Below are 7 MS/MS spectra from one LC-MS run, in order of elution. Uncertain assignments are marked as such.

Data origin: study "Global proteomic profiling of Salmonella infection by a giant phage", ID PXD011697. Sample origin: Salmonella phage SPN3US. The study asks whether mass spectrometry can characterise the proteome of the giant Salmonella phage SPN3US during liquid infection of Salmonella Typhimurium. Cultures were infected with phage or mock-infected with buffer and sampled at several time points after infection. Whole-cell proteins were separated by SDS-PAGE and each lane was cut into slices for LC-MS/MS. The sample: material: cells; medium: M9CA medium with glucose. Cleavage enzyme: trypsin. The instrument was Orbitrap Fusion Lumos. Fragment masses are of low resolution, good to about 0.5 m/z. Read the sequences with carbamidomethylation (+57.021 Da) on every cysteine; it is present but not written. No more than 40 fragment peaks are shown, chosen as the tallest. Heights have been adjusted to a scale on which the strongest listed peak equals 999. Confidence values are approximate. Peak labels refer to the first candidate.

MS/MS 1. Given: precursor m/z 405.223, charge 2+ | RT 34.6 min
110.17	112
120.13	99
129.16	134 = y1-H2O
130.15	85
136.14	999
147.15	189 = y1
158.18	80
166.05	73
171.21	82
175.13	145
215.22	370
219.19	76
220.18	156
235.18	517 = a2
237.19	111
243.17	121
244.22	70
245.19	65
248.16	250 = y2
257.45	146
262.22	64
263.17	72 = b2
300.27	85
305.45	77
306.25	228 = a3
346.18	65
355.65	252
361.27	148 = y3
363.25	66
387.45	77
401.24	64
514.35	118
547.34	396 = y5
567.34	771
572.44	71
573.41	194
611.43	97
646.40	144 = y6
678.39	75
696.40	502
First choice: YVADLTK (85%)

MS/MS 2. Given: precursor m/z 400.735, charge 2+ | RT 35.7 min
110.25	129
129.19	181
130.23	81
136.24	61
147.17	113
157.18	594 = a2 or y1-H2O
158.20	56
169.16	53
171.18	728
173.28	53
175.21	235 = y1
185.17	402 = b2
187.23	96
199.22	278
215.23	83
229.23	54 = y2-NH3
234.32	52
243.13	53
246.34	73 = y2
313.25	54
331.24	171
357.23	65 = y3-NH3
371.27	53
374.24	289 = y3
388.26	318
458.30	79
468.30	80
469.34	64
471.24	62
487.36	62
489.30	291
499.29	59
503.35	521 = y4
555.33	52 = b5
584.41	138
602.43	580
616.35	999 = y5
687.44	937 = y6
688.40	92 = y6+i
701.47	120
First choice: IAIEQAR (95%)

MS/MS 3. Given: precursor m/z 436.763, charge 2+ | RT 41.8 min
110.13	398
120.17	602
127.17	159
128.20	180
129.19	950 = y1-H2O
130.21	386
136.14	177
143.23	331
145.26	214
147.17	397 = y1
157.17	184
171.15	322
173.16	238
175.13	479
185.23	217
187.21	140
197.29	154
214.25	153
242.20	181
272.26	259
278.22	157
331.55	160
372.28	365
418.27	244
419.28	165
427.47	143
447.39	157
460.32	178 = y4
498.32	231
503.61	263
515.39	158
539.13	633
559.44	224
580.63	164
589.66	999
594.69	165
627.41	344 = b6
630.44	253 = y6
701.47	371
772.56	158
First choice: KNLGVDVK (75%) / RVEIEVK (5%)

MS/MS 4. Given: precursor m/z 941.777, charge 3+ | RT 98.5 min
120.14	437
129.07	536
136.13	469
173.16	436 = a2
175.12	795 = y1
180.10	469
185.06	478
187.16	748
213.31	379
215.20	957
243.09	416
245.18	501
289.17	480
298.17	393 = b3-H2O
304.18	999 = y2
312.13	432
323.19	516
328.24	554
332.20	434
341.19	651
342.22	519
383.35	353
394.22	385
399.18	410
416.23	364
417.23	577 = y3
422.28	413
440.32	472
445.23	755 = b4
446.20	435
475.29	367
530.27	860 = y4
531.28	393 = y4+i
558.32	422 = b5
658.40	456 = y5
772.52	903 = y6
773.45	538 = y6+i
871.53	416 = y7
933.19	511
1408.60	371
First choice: LSDEIGSGVDVAICDTGDM[+15.9949]VNQLIER picked at isotope +1 (90%)

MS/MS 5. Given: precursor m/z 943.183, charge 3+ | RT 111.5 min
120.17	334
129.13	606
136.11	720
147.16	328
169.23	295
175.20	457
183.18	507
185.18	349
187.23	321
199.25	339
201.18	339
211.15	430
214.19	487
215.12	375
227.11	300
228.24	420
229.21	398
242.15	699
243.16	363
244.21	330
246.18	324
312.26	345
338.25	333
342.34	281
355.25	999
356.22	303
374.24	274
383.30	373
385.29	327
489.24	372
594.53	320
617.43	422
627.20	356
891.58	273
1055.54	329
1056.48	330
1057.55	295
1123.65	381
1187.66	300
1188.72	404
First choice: none found

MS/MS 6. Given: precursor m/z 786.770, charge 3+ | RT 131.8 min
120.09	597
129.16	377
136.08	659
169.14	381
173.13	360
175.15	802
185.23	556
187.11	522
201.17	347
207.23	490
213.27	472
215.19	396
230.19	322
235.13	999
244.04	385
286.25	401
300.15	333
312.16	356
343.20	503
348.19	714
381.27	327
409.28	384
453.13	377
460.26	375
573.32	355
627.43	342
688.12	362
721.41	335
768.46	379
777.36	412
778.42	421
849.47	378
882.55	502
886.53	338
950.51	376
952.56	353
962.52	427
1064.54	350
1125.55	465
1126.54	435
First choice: no confident match

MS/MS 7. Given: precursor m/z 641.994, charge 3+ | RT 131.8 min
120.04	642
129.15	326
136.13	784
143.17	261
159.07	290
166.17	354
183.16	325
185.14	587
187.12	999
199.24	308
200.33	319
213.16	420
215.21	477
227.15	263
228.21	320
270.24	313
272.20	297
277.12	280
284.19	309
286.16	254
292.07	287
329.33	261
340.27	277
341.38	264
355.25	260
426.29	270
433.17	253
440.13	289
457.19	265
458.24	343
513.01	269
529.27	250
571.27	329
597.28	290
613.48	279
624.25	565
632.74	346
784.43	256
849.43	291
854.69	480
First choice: no reliable match